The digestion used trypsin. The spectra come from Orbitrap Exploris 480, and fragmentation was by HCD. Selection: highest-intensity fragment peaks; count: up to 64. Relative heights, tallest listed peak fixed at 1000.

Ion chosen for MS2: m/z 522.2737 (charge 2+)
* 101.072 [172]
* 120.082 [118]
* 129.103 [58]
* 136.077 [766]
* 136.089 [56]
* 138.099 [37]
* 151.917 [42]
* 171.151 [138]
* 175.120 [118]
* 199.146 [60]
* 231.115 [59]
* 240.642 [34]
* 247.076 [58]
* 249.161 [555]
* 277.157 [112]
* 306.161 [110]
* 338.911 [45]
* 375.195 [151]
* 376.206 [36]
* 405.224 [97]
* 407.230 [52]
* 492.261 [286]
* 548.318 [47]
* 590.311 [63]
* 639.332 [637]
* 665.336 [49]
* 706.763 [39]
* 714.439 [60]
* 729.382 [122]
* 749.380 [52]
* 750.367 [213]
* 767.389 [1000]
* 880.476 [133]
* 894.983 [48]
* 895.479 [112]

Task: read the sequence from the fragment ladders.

Precursor record: m/z 522.2737 | charge 2+ | neutral mass 1042.533 Da.

With water plus a proton (19.018) as the starting point, the y ladder from the C-terminus reads:
y1 175.120: +156.102 = R
y2 306.161: +131.041 = M
y3 405.224: +99.063 = V
y4 492.261: +87.037 = S
y5 639.332: +147.071 = F
y6 767.389: +128.057 = Q
y7 880.476: +113.087 = L/I
Gap between the last y ion and the whole peptide (MH+): 163.06 = Y

Result: YLQFSVMR, 1042.527 Da (calculated). Note that the steps do not separate L from I.

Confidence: 99%
Identified fragments:
y6	767.389
immonium Y	136.077
y5	639.332
a2	249.161
y4	492.261
y6-NH3	750.367
immonium Q	101.072
y6-H2O^2+	375.195
y7	880.476
y1	175.120
immonium F	120.082
b2	277.157
y2	306.161
y3	405.224
y6-H2O	749.380